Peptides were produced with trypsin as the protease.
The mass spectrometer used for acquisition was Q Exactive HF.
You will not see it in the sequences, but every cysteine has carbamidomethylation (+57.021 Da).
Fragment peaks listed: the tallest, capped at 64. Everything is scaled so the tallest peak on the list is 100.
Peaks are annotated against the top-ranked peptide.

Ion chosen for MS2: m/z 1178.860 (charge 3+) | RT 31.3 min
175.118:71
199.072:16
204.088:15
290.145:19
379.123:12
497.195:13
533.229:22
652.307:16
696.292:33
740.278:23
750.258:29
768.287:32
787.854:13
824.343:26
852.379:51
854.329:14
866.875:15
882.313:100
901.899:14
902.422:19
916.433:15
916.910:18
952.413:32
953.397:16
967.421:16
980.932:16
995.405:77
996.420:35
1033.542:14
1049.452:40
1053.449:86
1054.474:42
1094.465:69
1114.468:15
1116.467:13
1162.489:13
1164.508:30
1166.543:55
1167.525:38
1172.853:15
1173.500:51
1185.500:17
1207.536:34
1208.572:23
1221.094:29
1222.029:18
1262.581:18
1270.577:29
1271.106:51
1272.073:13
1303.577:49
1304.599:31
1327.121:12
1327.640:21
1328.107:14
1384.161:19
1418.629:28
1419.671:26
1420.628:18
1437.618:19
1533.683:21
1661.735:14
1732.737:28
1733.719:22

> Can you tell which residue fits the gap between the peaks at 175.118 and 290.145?
Delta = 115.027; match: aspartate (D) (residue mass 115.027).

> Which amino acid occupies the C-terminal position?
Residue: arginine (R).

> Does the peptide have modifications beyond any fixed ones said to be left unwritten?
Yes, namely cyclisation to pyroglutamate on the N-terminus.

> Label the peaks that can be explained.
175.118: y1 +R
290.145: y2 +D
533.229: y4 +NE
696.292: y5 +Y
824.343: y6 +Q
952.413: y7 +Q
1053.449: y8 +T
1166.543: y9 +L
1303.577: y10 +H
652.307: y10++
1418.629: y11 +D
1533.683: y12 +D
1661.735: y13 +Q
1732.737: y14 +A
866.875: y14++
980.932: y16++ +EV
1049.452: y17++ +H
1164.508: y19++ +TE
1270.577: y21++ +VI
1327.121: y22++ +I
1384.161: y23++ +N
768.287: b7
882.313: b8 +N
995.405: b9 +I
1094.465: b10 +V
1207.536: b11 +I
787.854: b14++ +TEH
852.379: b15++ +E
901.899: b16++ +V
1116.467: b20++
750.258: b7-H2O
1420.628: b13-NH3
740.278: a7
854.329: a8
1172.853: prec-H2O+++
497.195: internal-TEHE

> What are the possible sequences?
[Gln->pyro-Glu]-QESSESHNIVITEHEVAQDDHLTQQYNEDR (confidence 99%)

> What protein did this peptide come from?
Semenogelin-2 (SEMG2, Q02383), residues 548 to 577.

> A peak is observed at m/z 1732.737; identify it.
The signal at m/z 1732.737 is annotated y14: the last 14 residues (AQDDHLTQQYNEDR), charge 1+.

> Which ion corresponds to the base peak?
m/z: 882.313 | Ion: b8 | Description: the first 8 residues (QESSESHN), charge 1+